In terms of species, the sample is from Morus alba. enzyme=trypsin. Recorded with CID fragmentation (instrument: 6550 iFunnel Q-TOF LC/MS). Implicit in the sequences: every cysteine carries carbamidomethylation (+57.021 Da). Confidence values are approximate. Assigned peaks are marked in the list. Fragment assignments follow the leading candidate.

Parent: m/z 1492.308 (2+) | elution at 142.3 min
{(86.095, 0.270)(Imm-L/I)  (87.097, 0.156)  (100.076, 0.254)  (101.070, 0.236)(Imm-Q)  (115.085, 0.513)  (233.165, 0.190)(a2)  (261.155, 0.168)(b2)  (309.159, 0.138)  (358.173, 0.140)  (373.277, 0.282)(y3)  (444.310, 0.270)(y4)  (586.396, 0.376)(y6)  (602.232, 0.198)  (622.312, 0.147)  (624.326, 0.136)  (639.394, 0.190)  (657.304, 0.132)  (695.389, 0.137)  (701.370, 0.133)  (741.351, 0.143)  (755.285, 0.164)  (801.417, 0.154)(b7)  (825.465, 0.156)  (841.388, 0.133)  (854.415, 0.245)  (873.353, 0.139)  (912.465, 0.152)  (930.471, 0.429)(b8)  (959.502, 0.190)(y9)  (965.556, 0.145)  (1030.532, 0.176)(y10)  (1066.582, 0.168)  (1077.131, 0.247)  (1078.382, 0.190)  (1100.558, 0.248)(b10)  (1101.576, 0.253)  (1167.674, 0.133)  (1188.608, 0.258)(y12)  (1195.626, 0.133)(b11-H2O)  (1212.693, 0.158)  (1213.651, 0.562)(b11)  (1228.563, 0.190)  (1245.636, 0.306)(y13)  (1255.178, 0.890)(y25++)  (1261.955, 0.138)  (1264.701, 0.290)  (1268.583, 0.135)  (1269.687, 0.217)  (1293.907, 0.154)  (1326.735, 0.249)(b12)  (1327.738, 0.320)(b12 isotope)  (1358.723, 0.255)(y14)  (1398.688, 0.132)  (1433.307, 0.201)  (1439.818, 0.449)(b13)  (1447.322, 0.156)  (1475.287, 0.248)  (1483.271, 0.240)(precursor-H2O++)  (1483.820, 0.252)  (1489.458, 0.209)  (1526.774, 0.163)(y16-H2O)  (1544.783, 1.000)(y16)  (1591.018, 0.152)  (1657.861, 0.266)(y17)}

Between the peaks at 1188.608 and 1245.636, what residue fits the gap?
The gap is 57.028, which matches glycine (G), residue mass 57.021.

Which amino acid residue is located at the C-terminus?
Residue: lysine (K).

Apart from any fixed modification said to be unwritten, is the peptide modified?
No, none to report.

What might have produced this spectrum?
1. FLVDPQTEGIILIGEIGGTAEEDAAALIK, 0.99

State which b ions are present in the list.
b2, b7, b8, b10, b11, b12 and b13.

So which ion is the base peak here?
The ion observed at m/z 1544.783 is y16. It represents the last 16 residues (GEIGGTAEEDAAALIK), charge 1+.

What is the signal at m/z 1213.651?
The signal at m/z 1213.651 is annotated b11: the first 11 residues (FLVDPQTEGII), charge 1+.